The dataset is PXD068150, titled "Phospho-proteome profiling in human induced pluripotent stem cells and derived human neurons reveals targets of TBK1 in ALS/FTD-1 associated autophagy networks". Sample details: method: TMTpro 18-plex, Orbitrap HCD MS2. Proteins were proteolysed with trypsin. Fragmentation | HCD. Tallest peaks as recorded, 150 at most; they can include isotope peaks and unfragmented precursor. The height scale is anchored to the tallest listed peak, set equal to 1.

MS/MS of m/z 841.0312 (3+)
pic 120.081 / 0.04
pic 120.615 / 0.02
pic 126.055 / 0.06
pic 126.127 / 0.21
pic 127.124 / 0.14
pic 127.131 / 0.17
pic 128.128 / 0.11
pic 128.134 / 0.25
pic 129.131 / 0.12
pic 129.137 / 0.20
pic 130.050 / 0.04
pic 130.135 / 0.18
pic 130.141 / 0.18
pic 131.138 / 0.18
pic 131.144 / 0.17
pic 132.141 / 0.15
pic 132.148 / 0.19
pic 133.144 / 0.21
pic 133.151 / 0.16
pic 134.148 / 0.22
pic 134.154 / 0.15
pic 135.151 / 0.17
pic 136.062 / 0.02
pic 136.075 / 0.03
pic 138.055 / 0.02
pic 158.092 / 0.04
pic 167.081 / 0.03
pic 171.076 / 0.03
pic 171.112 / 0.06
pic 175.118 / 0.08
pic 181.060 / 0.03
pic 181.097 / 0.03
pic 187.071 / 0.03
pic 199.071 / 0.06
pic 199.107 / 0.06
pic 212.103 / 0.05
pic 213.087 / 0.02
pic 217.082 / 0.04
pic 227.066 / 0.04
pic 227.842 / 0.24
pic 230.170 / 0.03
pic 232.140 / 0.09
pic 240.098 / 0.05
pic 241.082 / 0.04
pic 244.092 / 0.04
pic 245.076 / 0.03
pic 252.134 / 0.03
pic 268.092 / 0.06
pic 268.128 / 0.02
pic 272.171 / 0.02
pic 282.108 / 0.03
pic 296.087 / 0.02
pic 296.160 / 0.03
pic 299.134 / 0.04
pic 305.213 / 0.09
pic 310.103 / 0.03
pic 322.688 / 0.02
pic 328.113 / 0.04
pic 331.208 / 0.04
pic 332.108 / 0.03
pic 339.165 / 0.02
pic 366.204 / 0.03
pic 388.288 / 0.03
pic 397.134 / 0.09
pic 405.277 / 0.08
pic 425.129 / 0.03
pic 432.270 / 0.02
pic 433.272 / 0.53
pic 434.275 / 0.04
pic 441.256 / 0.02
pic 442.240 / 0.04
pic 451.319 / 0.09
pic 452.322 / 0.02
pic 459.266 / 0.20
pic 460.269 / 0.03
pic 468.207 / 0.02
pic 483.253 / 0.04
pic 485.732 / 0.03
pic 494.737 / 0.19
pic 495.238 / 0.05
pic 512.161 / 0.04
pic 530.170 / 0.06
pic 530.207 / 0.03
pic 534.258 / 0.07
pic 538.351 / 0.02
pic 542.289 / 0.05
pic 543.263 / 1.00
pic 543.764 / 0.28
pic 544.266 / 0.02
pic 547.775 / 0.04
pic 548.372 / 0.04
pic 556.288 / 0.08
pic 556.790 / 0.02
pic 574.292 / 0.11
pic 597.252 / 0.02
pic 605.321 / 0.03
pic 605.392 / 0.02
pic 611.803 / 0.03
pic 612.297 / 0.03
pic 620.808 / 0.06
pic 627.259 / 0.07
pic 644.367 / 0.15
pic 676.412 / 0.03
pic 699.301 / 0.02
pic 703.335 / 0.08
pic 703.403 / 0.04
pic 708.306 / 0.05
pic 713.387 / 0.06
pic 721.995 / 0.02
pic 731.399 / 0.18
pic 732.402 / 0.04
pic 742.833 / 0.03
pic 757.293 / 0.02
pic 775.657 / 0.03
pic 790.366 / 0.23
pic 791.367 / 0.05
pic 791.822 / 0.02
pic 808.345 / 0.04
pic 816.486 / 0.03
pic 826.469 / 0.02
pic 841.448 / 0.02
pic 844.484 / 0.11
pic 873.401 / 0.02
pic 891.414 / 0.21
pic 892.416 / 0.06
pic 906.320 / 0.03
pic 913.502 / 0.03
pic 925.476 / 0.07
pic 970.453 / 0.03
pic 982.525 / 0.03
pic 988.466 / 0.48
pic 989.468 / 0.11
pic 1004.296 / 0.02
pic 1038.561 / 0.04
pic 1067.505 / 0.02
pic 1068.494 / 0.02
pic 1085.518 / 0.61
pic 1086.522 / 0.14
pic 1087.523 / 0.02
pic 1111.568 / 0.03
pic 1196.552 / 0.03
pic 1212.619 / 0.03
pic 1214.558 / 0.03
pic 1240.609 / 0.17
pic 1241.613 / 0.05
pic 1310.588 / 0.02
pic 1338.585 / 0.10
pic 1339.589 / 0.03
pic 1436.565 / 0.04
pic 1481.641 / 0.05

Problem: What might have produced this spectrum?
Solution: [TMTpro]-QPNSLS[Phospho]S[Phospho]EEPPTSEDQVGR
Est. probability: 99%

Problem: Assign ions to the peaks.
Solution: 126.127 reporter ion, 127.124 reporter ion, 127.131 reporter ion, 128.128 reporter ion, 128.134 reporter ion, 129.131 reporter ion, 129.137 reporter ion, 130.135 reporter ion, 130.141 reporter ion, 131.138 reporter ion, 131.144 reporter ion, 132.141 reporter ion, 132.148 reporter ion, 133.144 reporter ion, 133.151 reporter ion, 134.148 reporter ion, 134.154 reporter ion, 135.151 reporter ion, 158.092 y1-NH3, 171.112 int. PT-CO, 175.118 y1, 181.097 int. PT-H2O, 199.071 int. SE-H2O, 199.107 int. PT, 212.103 int. PN, 217.082 int. SE, 227.066 int. ED-H2O, 232.140 y2, 244.092 int. DQ, 245.076 int. ED, 296.160 int. PPT, 299.134 int. PNS, 305.213 whole tag, 331.208 y3, 332.108 int. SED, 405.277 a1, 433.272 b1, 434.275 b1 isotope, 441.256 y4-H2O, 442.240 y4-NH3, 459.266 y4, 460.269 y4 isotope, 485.732 y9-H2O++, 494.737 y9++, 495.238 y9++ isotope, 530.207 int. PTSED, 534.258 y10-H2O++, 543.263 y10++, 543.764 y10++ isotope, 544.266 y10++ 2nd isotope, 556.288 y5-H2O, 574.292 y5, 627.259 int. PPTSED, 644.367 b3, 703.335 y6, 703.403 a4, 713.387 b4-H2O, 731.399 b4, 732.402 b4 isotope, 790.366 y7, 791.367 y7 isotope, 816.486 a5, 826.469 b5-H2O, 844.484 b5, 873.401 y8-H2O, 891.414 y8, 892.416 y8 isotope, 913.502 b6-H3PO4, 970.453 y9-H2O, 988.466 y9, 989.468 y9 isotope, 1067.505 y10-H2O, 1068.494 y10-NH3, 1085.518 y10, 1086.522 y10 isotope, 1087.523 y10 2nd isotope, 1196.552 y11-H2O, 1214.558 y11, 1338.585 b9-H3PO4, 1339.589 b9-H3PO4 isotope, 1436.565 b9

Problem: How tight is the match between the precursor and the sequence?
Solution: Referenced to the computed m/z of 841.0320, the error is -1.0 ppm.

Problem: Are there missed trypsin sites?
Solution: None were missed.

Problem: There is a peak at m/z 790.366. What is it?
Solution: You are looking at y7 at m/z 790.366, which corresponds to the last 7 residues (SEDQVGR), charge 1+.